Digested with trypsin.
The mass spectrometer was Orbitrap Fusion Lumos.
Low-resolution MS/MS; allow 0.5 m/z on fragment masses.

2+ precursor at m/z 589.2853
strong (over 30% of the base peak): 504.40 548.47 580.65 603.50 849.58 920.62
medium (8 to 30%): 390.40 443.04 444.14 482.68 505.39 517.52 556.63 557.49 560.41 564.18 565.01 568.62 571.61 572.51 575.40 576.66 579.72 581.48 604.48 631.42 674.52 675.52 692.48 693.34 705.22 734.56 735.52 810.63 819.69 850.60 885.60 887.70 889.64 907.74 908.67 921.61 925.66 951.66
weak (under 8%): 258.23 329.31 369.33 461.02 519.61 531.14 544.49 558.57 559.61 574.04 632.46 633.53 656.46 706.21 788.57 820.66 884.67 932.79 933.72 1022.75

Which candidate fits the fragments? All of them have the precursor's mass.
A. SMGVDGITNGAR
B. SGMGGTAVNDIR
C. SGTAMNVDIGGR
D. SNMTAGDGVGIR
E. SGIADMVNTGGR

E. For the b and y ions, the match counts are 2 for A, 3 for B, 3 for C, 3 for D and 15 for E.

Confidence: 0.99
Interpreted peaks:
| m/z | ion |
|---|---|
| 390.40 | y4 |
| 504.40 | y5 |
| 603.50 | y6 |
| 734.56 | y7 |
| 849.58 | y8 |
| 920.62 | y9 |
| 461.02 | y9++ |
| 517.52 | y10++ |
| 258.23 | b3 |
| 329.31 | b4 |
| 575.40 | b6 |
| 674.52 | b7 |
| 788.57 | b8 |
| 889.64 | b9 |
| 557.49 | b6-H2O |
| 656.46 | b7-H2O |
| 580.65 | precursor-H2O++ |
| 505.39 | y5 13C |
| 558.57 | b6-H2O 13C |
| 604.48 | y6 13C |
| 675.52 | b7 13C |
| 735.52 | y7 13C |
| 850.60 | y8 13C |
| 921.61 | y9 13C |